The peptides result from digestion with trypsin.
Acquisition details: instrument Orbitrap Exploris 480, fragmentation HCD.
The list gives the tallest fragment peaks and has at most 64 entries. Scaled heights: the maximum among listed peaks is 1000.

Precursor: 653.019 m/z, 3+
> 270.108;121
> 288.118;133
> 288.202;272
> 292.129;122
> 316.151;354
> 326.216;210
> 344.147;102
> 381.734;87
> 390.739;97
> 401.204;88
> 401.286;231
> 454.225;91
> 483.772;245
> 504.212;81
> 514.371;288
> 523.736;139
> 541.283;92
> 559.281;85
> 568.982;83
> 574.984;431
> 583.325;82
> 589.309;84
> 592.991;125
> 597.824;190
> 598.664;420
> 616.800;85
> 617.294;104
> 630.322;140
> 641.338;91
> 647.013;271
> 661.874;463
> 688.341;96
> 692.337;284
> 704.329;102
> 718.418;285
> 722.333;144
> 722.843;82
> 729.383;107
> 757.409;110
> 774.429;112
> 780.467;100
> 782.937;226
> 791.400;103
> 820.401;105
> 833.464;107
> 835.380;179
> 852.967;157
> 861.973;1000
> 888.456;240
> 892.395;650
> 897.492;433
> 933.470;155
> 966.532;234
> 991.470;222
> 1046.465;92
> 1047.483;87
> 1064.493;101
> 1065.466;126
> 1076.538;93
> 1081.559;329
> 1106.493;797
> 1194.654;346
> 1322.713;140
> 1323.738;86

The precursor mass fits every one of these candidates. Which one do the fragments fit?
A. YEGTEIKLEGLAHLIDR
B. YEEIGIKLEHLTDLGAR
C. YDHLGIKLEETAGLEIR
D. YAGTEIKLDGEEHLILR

Answer: D
Per candidate, the matched b and y ions number 1 for A, 1 for B, 2 for C and 20 for D.

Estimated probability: 99%
Interpreted peaks: 270.108 [internal GTE-H2O], 288.118 [internal GTE], 288.202 [y_2], 292.129 [b_3], 326.216 [y_5 2+], 381.734 [y_6-H2O 2+], 390.739 [y_6 2+], 401.204 [internal GTEI], 401.286 [y_3], 483.772 [y_8 2+], 504.212 [b_5-H2O], 514.371 [y_4], 541.283 [y_9 2+], 574.984 [y_15 3+], 589.309 [y_10-NH3 2+], 597.824 [y_10 2+], 598.664 [y_16 3+], 617.294 [b_6-H2O], 647.013 [precursor-H2O 3+], 661.874 [y_11 2+], 718.418 [y_12 2+], 722.333 [b_13 2+], 774.429 [y_13-NH3 2+], 780.467 [y_6], 782.937 [y_13 2+], 833.464 [y_14 2+], 852.967 [y_15-H2O 2+], 861.973 [y_15 2+], 897.492 [y_16 2+], 966.532 [y_8], 1081.559 [y_9], 1194.654 [y_10]
Likely also present: TVDVGMDWDLR/2 at m/z 653.81, with 316.151 [b_3], 835.380 [y_6], 892.395 [y_7], 991.470 [y_8], 1106.493 [y_9]